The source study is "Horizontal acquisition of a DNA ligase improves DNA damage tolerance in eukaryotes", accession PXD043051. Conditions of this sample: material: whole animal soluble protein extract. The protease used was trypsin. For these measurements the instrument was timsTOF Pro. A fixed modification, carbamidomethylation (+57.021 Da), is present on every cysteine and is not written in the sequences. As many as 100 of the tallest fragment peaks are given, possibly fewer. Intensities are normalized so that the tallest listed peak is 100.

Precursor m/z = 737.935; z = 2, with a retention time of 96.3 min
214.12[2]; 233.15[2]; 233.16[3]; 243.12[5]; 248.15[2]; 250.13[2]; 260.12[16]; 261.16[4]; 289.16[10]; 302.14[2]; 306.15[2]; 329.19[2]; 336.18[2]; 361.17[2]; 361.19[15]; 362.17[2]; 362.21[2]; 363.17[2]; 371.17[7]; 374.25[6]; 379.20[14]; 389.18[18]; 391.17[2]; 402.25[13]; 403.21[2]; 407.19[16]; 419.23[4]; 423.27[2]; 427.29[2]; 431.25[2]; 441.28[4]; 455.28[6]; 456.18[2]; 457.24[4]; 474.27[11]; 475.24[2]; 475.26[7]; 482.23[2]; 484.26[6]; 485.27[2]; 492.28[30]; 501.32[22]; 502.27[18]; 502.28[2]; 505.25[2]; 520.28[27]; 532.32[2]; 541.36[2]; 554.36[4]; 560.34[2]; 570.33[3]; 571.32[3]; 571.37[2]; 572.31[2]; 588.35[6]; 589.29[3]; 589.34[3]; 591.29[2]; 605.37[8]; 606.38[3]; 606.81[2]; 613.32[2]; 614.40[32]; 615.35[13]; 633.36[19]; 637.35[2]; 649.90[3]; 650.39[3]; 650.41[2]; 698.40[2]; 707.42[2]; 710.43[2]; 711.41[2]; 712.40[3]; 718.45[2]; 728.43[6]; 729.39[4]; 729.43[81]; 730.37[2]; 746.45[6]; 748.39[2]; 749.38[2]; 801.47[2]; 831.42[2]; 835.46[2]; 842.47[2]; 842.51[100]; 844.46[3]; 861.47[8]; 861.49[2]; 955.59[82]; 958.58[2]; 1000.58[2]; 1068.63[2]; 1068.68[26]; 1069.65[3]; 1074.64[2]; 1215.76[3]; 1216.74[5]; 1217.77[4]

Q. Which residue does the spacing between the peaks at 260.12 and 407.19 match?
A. A difference of 147.07 is observed; it matches phenylalanine (F), residue mass 147.07.

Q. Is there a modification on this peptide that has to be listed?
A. No.

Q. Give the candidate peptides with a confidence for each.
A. TGTFILLDIVLNR [0.99]

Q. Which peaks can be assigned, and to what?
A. 842.51 y7, 955.59 y8, 729.43 y6, 614.40 y5, 492.28 a5, 520.28 b5, 1068.68 y9, 501.32 y4, 633.36 b6, 389.18 b4-H2O, 502.27 b5-H2O, 407.19 b4, 260.12 b3, 379.20 a4, 615.35 b6-H2O, 402.25 y3, 289.16 y2, 605.37 a6, 861.47 b8, 728.43 b7-H2O, 746.45 b7, 374.25 internal-FIL, 261.16 internal-FI, 712.40 y6-NH3, 650.39 y11-NH3(2+), 233.16 internal-FI-CO, 649.90 y11-H2O(2+), 306.15 internal-GTF, 362.21 internal-TFI, 718.45 a7

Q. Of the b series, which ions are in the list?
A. b3, b4, b5, b6, b7 and b8.

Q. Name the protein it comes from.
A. Receptor-type tyrosine-protein phosphatase N2 (IZO911_LOCUS3425, A0A813TBM1, Adineta steineri), residues 822 to 834 (other genes whose proteins hold it: 2).

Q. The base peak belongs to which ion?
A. m/z 842.51 corresponds to y7, i.e. the last 7 residues (LDIVLNR), charge 1+.

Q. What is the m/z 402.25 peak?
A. The ion observed at m/z 402.25 is y3. It represents the last 3 residues (LNR), charge 1+.